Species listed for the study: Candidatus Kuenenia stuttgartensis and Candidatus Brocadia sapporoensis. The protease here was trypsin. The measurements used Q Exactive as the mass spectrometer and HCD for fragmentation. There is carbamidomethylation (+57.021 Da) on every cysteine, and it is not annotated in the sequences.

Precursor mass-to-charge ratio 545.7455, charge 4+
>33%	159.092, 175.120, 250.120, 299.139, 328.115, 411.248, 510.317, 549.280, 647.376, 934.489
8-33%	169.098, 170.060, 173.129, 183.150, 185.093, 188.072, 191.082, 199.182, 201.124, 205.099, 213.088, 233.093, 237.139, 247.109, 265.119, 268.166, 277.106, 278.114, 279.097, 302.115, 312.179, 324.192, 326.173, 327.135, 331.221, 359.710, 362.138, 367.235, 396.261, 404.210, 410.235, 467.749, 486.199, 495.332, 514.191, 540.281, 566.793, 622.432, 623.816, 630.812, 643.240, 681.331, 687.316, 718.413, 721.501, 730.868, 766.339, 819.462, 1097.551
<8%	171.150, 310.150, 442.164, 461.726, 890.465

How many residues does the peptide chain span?
Number of residues: 17.

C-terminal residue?
Arginine (R).

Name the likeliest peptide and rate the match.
{"NYPDDWEYYDTAHVVHR": "very strong, 99%"}

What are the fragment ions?
159.092: W immonium
175.120: y1
185.093: int PD-CO
213.088: int PD
250.120: a2
278.114: b2
279.097: int YD
299.139: int YY-CO
302.115: int DW
310.150: int TAH
312.179: y2
324.192: y5++
327.135: int YY
328.115: int PDD
359.710: y6++
410.235: y7++
411.248: y3
442.164: int YYD
467.749: y8++
510.317: y4
540.281: y9-H2O++
549.280: y9++
630.812: y10++
643.240: int PDDWE
647.376: y5
718.413: y6
819.462: y7
934.489: y8
1097.551: y9

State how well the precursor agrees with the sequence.
Expected m/z 545.7422; deviation +6.1 ppm.

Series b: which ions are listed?
b2.